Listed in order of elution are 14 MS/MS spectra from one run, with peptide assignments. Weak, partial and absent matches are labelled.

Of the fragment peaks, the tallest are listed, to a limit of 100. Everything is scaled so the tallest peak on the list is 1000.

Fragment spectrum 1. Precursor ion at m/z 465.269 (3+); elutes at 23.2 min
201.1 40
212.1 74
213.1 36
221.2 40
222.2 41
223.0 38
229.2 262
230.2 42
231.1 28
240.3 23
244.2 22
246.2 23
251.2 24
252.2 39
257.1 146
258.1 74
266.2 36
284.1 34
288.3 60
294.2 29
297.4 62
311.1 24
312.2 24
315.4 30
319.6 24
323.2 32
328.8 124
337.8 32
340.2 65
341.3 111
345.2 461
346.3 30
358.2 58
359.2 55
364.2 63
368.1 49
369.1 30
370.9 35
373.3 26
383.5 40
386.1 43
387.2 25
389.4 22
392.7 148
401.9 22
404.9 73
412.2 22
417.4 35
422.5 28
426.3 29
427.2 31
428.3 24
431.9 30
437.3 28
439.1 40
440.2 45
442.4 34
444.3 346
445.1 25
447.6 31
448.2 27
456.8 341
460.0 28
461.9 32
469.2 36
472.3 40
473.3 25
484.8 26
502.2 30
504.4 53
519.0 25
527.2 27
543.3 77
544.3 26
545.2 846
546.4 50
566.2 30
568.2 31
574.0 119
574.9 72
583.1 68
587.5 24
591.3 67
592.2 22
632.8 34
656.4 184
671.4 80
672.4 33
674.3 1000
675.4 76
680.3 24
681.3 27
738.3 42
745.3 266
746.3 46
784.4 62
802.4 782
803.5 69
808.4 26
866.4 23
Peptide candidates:
- TKQDIHQALLAR | 0.90
Formula: C60H104N20O18
Bonds covered: 6 of 11
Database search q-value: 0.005
Protein match: Uric acid degradation bifunctional protein PucL (pucL, O32141)
Location: 124-135
Neutral mass: 1392.785 Da
Ions assigned:
- 229.2: y2-NH3
- 574.0: y10-H2O^2+
- 341.3: y3-H2O or b3-NH3
- 671.4: y6
- 543.3: y5
- 358.2: b3
- 472.3: y4
- 672.4: y6 isotope
- 808.4: y7
- 544.3: y5 isotope
- 246.2: y2

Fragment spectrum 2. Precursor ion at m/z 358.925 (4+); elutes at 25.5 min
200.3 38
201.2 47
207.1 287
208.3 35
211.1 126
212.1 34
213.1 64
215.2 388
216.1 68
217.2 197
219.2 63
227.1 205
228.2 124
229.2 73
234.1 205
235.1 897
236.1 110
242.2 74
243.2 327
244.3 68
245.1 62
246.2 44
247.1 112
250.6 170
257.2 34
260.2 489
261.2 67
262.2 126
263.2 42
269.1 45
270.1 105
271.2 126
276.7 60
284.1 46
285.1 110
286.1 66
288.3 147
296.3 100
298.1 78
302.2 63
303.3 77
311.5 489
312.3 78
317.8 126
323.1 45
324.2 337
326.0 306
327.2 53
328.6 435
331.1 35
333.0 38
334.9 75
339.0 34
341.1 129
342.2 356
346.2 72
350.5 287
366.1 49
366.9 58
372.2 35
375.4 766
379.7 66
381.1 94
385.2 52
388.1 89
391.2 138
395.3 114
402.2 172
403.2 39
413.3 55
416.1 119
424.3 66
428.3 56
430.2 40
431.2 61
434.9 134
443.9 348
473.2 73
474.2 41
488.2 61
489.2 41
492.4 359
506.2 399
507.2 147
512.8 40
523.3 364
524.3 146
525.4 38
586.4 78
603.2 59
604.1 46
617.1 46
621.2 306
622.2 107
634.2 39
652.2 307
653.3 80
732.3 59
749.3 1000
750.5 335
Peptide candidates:
- NFGMPHPEGYRK | 0.99
Formula: C64H93N19O17S
Bonds covered: 5 of 11
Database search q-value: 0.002
Protein match: Acetyl-coenzyme A carboxylase carboxyl transferase subunit alpha (accA, O34847)
Location: 127-138
Neutral mass: 1431.671 Da
Ions assigned:
- 749.3: y6
- 375.4: y6^2+
- 328.6: y8^3+
- 523.3: y4
- 492.4: y8^2+
- 443.9: y7^2+
- 750.5: y6 isotope
- 652.2: y5
- 250.6: y6^3+
- 524.3: y4 isotope
- 391.2: b7^2+ or y10^3+
- 262.2: b2 or y4^2+
- 285.1: y2-H2O
- 296.3: y7^3+
- 653.3: y5 isotope

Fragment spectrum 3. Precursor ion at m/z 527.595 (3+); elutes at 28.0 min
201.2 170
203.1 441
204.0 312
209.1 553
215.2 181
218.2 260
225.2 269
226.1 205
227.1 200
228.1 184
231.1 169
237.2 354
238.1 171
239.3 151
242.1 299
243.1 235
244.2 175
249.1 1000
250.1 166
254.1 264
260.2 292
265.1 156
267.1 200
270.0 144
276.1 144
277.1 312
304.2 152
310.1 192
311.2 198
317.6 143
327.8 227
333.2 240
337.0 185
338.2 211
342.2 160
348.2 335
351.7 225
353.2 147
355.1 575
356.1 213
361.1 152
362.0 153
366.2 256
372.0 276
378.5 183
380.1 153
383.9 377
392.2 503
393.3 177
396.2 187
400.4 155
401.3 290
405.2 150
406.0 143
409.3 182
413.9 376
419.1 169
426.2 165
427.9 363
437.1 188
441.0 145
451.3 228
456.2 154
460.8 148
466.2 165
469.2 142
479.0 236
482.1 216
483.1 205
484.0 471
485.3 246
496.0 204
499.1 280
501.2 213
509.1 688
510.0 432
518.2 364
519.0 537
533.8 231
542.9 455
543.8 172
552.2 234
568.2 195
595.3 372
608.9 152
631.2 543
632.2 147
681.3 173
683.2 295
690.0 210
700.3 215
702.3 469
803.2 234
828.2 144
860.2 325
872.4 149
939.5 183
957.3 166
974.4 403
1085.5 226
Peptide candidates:
- TTYLQNGTAFEHAK | 0.99
Formula: C70H105N19O23
Bonds covered: 10 of 13
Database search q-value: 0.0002
Protein match: HTH-type transcriptional repressor NagR (nagR, O34817)
Location: 212-225
Neutral mass: 1579.763 Da
Ions assigned:
- 355.1: y3
- 631.2: y5
- 484.0: y4
- 702.3: y6
- 203.1: b2
- 974.4: y9
- 860.2: y8
- 218.2: y2
- 366.2: b3
- 803.2: y7
- 338.2: a3 or y3-NH3
- 690.0: y12^2+
- 632.2: y5 isotope

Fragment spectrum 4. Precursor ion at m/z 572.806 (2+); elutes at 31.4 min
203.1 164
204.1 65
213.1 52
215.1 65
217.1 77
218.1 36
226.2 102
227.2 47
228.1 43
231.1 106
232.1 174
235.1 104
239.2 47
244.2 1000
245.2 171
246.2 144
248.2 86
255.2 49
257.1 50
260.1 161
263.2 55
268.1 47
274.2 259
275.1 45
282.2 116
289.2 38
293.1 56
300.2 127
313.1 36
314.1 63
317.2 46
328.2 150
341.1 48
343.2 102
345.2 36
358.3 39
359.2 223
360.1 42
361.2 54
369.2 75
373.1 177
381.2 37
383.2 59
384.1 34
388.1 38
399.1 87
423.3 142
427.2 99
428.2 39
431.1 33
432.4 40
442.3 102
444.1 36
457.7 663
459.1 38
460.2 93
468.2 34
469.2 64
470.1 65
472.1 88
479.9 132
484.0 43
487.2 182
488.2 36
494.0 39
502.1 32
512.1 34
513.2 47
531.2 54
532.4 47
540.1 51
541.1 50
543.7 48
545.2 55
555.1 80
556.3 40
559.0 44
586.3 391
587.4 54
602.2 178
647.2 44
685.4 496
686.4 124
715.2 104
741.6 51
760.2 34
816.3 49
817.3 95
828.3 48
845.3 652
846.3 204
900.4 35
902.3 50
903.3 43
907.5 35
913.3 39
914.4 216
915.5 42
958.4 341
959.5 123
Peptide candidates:
- SVIC[Carbamidomethyl]VVQDPK | 0.99
Formula: C49H85N13O16S
Bonds covered: 7 of 9
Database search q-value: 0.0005
Protein match: Recombination protein RecR (recR, P24277)
Location: 80-89
Neutral mass: 1143.597 Da
Ions assigned:
- 244.2: y2
- 845.3: y7
- 685.4: y6
- 586.3: y5
- 958.4: y8
- 359.2: y3
- 846.3: y7 isotope
- 487.2: y4
- 423.3: y7^2+
- 479.9: y8^2+
- 300.2: b3
- 686.4: y6 isotope
- 959.5: y8 isotope
- 282.2: b3-H2O
- 442.3: b4-H2O
- 343.2: y6^2+
- 226.2: y2-H2O
- 460.2: b4
- 469.2: y4-H2O
- 587.4: y5 isotope
- 360.1: y3 isotope
- 488.2: y4 isotope

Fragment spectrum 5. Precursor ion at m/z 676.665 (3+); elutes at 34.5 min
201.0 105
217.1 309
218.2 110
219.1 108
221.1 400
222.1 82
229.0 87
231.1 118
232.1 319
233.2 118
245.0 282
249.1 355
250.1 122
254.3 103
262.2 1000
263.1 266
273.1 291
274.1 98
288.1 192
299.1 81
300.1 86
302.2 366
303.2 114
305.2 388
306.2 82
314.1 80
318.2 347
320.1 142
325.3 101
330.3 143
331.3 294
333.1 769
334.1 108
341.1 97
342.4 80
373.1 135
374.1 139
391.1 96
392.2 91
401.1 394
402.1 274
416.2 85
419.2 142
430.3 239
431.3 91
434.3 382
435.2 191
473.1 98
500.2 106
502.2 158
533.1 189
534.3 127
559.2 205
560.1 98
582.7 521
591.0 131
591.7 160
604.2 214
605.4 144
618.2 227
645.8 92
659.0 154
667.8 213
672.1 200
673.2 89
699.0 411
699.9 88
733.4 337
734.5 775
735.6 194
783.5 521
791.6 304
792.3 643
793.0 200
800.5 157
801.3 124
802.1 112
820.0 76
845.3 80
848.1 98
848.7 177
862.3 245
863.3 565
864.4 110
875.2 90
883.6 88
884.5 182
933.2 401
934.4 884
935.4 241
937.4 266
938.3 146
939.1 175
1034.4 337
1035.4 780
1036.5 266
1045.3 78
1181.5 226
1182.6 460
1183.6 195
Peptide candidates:
- IIFAC[Carbamidomethyl]DAGMGSSAMGASILR | 0.90
Formula: C85H142N24O27S3
Bonds covered: 5 of 19
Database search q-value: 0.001
Protein match: PTS system mannitol-specific EIICB component (mtlA, P42956)
Location: 392-411
Neutral mass: 2026.973 Da
Ions assigned:
- 792.3: y16^2+
- 401.1: y3
- 559.2: y5
- 288.1: y2
- 800.5: y8-H2O
- 374.1: b3 or y7^2+
- 591.0: y12^2+
- 560.1: y5 isotope

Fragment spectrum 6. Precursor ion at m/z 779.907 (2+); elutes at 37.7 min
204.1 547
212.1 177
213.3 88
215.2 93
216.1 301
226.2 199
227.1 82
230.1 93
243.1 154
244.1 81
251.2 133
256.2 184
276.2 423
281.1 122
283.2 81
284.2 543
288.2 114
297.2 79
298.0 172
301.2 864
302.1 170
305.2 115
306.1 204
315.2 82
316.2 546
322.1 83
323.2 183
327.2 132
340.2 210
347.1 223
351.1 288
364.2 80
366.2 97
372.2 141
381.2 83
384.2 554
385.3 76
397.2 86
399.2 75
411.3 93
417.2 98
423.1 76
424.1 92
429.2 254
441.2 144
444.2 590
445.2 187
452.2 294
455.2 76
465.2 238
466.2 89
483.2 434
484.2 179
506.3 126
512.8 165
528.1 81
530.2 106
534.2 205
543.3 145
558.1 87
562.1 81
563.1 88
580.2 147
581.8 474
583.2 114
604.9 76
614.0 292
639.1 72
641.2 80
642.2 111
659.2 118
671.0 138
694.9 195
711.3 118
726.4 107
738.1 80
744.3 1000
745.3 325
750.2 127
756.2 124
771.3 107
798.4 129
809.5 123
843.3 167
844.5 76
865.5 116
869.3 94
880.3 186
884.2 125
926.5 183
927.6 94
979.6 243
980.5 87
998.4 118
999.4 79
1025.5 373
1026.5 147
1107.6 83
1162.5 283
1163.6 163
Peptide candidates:
- GILLHC[Carbamidomethyl]DAVQTFGK | 0.99
Formula: C69H111N19O20S
Bonds covered: 10 of 13
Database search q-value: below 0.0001
Protein match: Putative cysteine desulfurase NifS (nifS, P38033)
Location: 168-181
Neutral mass: 1557.799 Da
Ions assigned:
- 204.1: y2
- 284.2: b3
- 581.8: y10^2+
- 1025.5: y9
- 452.2: y4
- 351.1: y3
- 1162.5: y10
- 534.2: b5
- 694.9: y12^2+
- 256.2: a3
- 1163.6: y10 isotope
- 1026.5: y9 isotope
- 580.2: y5
- 750.2: y7
- 865.5: y8
- 397.2: b4
- 1107.6: b10
- 604.9: b11^2+

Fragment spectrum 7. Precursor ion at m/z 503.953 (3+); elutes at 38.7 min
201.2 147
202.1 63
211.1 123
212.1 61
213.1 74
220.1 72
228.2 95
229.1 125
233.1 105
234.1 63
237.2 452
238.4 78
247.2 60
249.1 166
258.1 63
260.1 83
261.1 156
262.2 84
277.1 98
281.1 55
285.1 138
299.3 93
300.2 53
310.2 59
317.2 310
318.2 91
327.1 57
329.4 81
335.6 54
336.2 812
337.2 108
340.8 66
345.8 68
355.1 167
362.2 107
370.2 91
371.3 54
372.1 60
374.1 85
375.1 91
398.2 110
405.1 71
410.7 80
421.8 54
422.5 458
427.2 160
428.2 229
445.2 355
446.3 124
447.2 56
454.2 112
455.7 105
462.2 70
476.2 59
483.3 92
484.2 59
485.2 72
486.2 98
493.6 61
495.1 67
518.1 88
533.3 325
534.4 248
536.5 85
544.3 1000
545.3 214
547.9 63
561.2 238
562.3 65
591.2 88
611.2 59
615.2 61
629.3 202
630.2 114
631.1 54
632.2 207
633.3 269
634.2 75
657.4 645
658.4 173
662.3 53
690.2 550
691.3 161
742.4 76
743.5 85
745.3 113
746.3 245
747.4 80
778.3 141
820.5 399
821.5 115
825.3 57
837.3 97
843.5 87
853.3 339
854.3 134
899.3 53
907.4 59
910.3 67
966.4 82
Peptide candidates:
- VHVPAGEYLVQGIK | 0.99
Formula: C70H112N18O19
Bonds covered: 9 of 13
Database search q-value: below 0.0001
Protein match: Putative phage-related protein YobO (yobO, O34433)
Location: 111-124
Neutral mass: 1508.837 Da
Ions assigned:
- 544.3: y5
- 336.2: b3
- 657.4: y6
- 690.2: b7
- 237.2: b2
- 820.5: y7
- 445.2: y4
- 853.3: b8
- 533.3: b10^2+
- 317.2: y3
- 561.2: b6
- 428.2: y4-NH3
- 545.3: y5 isotope
- 658.4: y6 isotope
- 691.3: b7 isotope
- 427.2: b8^2+ or y4-H2O
- 854.3: b8 isotope
- 446.3: y4 isotope
- 821.5: y7 isotope
- 486.2: b5-H2O
- 260.1: y2
- 966.4: b9
- 329.4: y6^2+
- 410.7: y7^2+
- 345.8: b7^2+
- 562.3: b6 isotope
- 281.1: b6^2+

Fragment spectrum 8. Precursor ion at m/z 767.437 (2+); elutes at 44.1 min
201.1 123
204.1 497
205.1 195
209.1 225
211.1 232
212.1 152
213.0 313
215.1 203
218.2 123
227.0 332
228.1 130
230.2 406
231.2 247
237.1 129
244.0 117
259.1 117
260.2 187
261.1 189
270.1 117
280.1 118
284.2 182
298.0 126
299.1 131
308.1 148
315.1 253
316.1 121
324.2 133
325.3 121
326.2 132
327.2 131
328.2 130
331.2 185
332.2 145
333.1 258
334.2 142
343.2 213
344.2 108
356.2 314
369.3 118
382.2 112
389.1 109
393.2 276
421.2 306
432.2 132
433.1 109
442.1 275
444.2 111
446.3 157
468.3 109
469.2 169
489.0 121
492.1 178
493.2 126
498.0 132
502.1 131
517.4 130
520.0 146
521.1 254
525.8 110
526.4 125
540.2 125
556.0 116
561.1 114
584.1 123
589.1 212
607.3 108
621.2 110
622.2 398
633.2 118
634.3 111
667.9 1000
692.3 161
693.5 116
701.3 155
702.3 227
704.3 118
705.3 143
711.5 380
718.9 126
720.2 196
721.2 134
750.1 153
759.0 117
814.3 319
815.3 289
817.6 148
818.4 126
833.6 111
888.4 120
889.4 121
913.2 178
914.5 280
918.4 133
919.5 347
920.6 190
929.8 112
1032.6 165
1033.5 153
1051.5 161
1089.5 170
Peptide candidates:
- ISPDAHVIALAIEGK | 0.99
Formula: C69H116N18O21
Bonds covered: 9 of 14
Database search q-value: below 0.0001
Protein match: Ribosomal RNA large subunit methyltransferase H (rlmH, Q45601)
Location: 67-81
Neutral mass: 1532.859 Da
Ions assigned:
- 204.1: y2
- 814.3: y8
- 333.1: y3
- 720.2: b7
- 446.3: y4
- 701.3: y7
- 517.4: y5
- 298.0: b3
- 201.1: b2
- 280.1: b3-H2O
- 270.1: a3
- 621.2: b6

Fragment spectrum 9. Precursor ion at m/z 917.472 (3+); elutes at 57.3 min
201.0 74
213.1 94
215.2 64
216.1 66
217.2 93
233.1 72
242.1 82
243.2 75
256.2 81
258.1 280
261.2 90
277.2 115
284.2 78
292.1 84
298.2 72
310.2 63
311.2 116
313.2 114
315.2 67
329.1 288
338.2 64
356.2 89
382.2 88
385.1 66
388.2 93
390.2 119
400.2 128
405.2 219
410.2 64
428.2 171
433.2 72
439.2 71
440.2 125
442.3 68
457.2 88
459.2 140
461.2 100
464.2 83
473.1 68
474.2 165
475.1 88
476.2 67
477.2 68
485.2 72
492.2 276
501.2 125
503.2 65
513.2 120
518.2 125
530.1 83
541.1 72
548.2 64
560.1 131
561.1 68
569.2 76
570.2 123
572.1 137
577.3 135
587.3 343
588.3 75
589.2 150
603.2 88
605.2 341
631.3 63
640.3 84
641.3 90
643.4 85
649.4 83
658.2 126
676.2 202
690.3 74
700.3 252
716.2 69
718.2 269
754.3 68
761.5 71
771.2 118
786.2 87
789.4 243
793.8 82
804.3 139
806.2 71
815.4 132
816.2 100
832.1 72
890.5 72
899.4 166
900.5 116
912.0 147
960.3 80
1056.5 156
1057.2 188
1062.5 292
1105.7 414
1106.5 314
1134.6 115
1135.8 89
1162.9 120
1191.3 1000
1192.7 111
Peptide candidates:
- SGLLGISGFSSDLRDIVEATKEGNER | 0.90
Formula: C116H192N34O43
Bonds covered: 5 of 25
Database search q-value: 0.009
Protein match: Acetate kinase (ackA, P37877)
Location: 270-295
Neutral mass: 2749.394 Da
Ions assigned:
- 1105.7: y20^2+
- 587.3: y5-NH3
- 1062.5: y19^2+
- 258.1: b3
- 428.2: b5
- 815.4: y14^2+ or y7-H2O
- 400.2: y3-H2O or a5
- 457.2: y4-H2O
- 960.3: y17^2+
- 588.3: y5-NH3 isotope
- 410.2: b5-H2O

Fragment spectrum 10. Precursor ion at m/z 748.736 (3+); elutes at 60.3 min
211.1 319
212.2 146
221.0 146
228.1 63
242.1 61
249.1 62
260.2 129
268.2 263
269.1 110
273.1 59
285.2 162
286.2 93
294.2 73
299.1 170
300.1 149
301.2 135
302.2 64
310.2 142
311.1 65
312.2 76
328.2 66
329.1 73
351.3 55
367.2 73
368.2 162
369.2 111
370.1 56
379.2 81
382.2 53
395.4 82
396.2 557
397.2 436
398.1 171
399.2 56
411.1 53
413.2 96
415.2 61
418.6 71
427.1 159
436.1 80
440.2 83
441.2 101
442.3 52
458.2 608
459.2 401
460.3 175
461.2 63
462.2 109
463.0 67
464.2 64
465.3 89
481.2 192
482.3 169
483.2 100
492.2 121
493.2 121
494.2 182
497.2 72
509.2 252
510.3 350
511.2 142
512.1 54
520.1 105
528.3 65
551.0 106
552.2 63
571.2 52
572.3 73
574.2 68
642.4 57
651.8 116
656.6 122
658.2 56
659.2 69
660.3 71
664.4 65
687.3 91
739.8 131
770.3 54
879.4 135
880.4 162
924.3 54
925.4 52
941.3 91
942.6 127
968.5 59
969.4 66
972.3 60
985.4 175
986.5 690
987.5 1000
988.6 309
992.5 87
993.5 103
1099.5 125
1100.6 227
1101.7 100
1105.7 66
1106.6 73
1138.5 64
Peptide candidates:
- SRFNPGGNLSALDSQVLDIIK | 0.80
Neutral mass: 2243.186 Da
Ions assigned:
- 458.2: y8^2+
- 879.4: b17^2+
- 260.2: y2
- 651.8: y12^2+
- 993.5: b19^2+
- 572.3: y10^2+
- 659.2: b6

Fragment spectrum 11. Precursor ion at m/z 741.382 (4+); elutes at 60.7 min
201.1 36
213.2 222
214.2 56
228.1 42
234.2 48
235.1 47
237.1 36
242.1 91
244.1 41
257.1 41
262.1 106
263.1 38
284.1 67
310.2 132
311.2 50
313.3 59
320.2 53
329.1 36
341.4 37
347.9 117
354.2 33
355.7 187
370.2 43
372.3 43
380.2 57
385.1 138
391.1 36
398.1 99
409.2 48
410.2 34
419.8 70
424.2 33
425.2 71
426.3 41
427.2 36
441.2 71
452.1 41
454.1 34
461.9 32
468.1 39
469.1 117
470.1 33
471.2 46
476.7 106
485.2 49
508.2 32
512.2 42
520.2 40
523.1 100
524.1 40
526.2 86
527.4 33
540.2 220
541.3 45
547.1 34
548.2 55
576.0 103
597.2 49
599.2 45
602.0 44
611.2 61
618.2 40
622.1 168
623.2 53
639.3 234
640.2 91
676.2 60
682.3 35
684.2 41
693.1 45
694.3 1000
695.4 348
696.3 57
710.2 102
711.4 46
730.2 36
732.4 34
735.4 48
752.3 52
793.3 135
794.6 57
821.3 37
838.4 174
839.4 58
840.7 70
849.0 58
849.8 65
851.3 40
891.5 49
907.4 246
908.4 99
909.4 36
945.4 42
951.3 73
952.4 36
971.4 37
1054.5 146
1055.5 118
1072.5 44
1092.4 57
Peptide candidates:
- VIPDANAAVAQLQAGDINFFNVPATDYK | 0.90
Formula: C134H204N34O42
Bonds covered: 8 of 27
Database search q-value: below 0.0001
Protein match: Oligopeptide-binding protein AppA (appA, P42061)
Location: 244-271
Neutral mass: 2961.499 Da
Ions assigned:
- 694.3: y6
- 695.4: y6 isotope
- 907.4: y8
- 213.2: b2 or y3^2+
- 1054.5: y9
- 793.3: y7
- 310.2: y2 or b3
- 1055.5: y9 isotope
- 347.9: y6^2+
- 710.2: b15^2+
- 908.4: y8 isotope
- 526.2: y4
- 597.2: y5
- 851.3: b9
- 527.4: y4 isotope

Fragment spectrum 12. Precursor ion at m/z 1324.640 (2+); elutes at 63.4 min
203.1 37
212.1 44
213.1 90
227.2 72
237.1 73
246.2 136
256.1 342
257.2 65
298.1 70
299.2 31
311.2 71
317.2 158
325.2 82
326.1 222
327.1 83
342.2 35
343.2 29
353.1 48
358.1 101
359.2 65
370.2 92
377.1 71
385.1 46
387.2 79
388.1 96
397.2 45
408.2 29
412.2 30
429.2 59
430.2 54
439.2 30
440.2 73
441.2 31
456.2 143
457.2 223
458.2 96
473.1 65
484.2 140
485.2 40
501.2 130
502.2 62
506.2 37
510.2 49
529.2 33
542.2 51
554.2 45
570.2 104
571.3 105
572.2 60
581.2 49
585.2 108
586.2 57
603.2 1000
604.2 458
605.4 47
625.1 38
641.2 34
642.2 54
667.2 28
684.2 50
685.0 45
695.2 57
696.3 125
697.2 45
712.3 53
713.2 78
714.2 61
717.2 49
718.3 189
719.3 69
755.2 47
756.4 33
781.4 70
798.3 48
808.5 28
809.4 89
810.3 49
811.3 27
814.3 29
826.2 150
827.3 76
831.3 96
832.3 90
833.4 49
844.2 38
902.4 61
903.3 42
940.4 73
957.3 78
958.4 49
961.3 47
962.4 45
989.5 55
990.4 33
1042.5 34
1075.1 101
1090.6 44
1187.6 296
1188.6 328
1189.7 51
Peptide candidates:
- ALAMNPDIMLFDEPTSALDPEMVK | 0.99
Formula: C116H186N26O38S3
Bonds covered: 16 of 23
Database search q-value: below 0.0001
Protein match: Arginine transport ATP-binding protein ArtM (artM, P54537)
Location: 150-173
Neutral mass: 2647.265 Da
Ions assigned:
- 603.2: y5
- 604.2: y5 isotope
- 256.1: b3
- 1187.6: y11
- 718.3: y6
- 826.2: b8
- 484.2: b5-NH3
- 246.2: y2
- 501.2: b5
- 696.3: b7-NH3
- 585.2: y5-H2O
- 570.2: a6
- 831.3: y7
- 809.4: b8-NH3
- 387.2: b4
- 713.2: b7
- 957.3: b9
- 827.3: b8 isotope
- 940.4: b9-NH3
- 377.1: y3
- 719.3: y6 isotope
- 473.1: a5
- 902.4: y8
- 695.2: b7-H2O
- 989.5: y9
- 810.3: b8-NH3 isotope
- 958.4: b9 isotope
- 581.2: b6-NH3
- 798.3: a8
- 697.2: b7-NH3 isotope
- 1090.6: y10
- 903.3: y8 isotope
- 485.2: b5-NH3 isotope
- 506.2: y4
- 1042.5: a10
- 990.4: y9 isotope

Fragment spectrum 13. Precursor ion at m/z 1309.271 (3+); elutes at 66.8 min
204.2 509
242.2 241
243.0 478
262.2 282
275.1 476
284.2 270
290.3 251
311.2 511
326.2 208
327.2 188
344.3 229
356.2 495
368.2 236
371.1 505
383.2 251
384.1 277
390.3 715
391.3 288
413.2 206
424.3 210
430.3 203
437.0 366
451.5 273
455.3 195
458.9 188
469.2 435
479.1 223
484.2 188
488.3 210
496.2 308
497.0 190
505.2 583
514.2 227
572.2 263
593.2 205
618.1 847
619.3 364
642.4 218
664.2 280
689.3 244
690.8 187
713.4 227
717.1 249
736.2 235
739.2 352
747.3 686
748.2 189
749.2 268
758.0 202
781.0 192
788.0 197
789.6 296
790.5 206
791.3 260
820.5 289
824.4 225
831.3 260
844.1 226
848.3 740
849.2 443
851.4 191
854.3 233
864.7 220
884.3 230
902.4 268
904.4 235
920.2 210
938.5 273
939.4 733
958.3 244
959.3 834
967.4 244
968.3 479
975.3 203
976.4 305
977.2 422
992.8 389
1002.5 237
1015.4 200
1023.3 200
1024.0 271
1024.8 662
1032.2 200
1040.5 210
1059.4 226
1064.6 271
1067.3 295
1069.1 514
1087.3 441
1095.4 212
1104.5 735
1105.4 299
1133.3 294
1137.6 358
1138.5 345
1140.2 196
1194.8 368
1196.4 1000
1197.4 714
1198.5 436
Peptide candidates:
- MYGLSC[Carbamidomethyl]HAM[Oxidation]EPNNGINAGILLC[Carbamidomethyl]EFLQQTELDDAGK | 0.55
- M[Oxidation]YGLSC[Carbamidomethyl]HAMEPNNGINAGILLC[Carbamidomethyl]EFLQQTELDDAGK | 0.45
The peaks do not settle the modification site.
Protein match: Putative dipeptidase YtjP (ytjP, O34944)
Location: 262-296
Neutral mass: 3924.791 Da
Ions assigned (best match):
- 1196.4: b10
- 618.1: y6
- 848.3: y8
- 1104.5: y10
- 390.3: y4
- 1197.4: b10 isotope
- 747.3: y7
- 505.2: y5
- 204.2: y2
- 275.1: y3
- 619.3: y6 isotope
- 976.4: y9
- 1105.4: y10 isotope
- 1067.3: b9
- 1024.0: b19^2+
- 902.4: b8-H2O
- 831.3: b7-H2O or y8-NH3
- 958.3: y9-H2O or b18-H2O^2+
- 967.4: b18^2+
- 920.2: b8
- 748.2: y7 isotope

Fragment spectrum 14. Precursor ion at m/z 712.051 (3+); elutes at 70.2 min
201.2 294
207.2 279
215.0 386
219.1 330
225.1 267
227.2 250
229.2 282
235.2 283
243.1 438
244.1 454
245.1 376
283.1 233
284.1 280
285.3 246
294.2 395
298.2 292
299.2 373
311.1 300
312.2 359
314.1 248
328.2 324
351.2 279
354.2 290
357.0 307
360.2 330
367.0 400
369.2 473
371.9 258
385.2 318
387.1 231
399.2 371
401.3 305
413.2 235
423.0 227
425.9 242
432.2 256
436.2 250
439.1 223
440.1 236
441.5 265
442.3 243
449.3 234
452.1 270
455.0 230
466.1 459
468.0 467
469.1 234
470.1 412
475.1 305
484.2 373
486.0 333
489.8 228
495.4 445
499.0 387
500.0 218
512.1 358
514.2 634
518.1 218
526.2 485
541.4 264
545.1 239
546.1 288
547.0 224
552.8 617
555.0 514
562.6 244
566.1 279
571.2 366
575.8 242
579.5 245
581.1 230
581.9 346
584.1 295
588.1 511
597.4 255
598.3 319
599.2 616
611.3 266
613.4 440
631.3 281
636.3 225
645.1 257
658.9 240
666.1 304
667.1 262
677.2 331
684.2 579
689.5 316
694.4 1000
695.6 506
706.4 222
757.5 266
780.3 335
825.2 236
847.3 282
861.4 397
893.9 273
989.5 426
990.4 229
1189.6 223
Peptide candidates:
- VGNIM[Oxidation]GAALFLALASTIDQGR | 0.90
Formula: C93H156N26O29S
Bonds covered: 5 of 20
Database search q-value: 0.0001
Protein match: Polyketide biosynthesis 3-hydroxy-3-methylglutaryl-ACP synthase PksG (pksG, P40830)
Location: 294-314
Neutral mass: 2133.131 Da
Ions assigned:
- 243.1: a3
- 989.5: y19^2+
- 360.2: y3
- 689.5: y6
- 475.1: y4
- 847.3: y8
- 706.4: parent-H2O^3+

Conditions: Sampled organism(s): Bacillus subtilis subsp. subtilis NCIB 3610 = ATCC 6051 = DSM 10. Recorded for this sample: strain: NCIB 3610; material: pellicle biofilm cells; time: 32 h. For digestion, trypsin was used. Ion dissociation was performed by HCD. MS2 resolution: low (0.5 m/z tolerance).